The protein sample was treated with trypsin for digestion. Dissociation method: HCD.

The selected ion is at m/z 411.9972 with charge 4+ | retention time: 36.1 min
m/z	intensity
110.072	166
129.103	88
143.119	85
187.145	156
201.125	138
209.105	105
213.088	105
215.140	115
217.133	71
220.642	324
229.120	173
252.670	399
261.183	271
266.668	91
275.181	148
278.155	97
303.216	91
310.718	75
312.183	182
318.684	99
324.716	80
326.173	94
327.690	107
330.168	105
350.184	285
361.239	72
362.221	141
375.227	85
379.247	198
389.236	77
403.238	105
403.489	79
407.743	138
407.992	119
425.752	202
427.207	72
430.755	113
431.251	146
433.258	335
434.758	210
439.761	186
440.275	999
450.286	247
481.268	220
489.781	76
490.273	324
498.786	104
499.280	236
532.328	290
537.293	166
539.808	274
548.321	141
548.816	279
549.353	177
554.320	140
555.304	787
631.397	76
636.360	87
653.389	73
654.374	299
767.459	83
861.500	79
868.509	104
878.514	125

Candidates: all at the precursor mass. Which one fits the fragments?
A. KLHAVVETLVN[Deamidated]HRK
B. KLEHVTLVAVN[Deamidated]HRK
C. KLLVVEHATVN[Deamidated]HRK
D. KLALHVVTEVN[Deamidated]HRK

It is A, KLHAVVETLVN[Deamidated]HRK. For the b and y ions, the match counts are 20 for A, 7 for B, 7 for C and 7 for D.

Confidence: 99%
Labelled peaks:
* 303.216 = y2
* 440.275 = y3
* 220.642 = y3^2
* 555.304 = y4
* 278.155 = y4^2
* 654.374 = y5
* 327.690 = y5^2
* 767.459 = y6
* 868.509 = y7
* 434.758 = y7^2
* 499.280 = y8^2
* 548.816 = y9^2
* 379.247 = b3
* 450.286 = b4
* 549.353 = b5
* 275.181 = b5^2
* 324.716 = b6^2
* 389.236 = b7^2
* 878.514 = b8
* 439.761 = b8^2
* 129.103 = y1-18
* 537.293 = y4-18
* 425.752 = y7-18^2
* 490.273 = y8-18^2
* 539.808 = y9-18^2
* 361.239 = b3-18
* 362.221 = b3-17
* 433.258 = b4-17
* 217.133 = b4-17^2
* 532.328 = b5-17
* 266.668 = b5-17^2
* 631.397 = b6-17
* 430.755 = b8-18^2
* 431.251 = b8-17^2
* 407.743 = prec-17^4
* 187.145 = int TL-28
* 201.125 = int VE-28
* 209.105 = int HA
* 215.140 = int TL
* 229.120 = int VE
* 330.168 = int VET
* 110.072 = imm H
* 407.992 = prec-17^4+i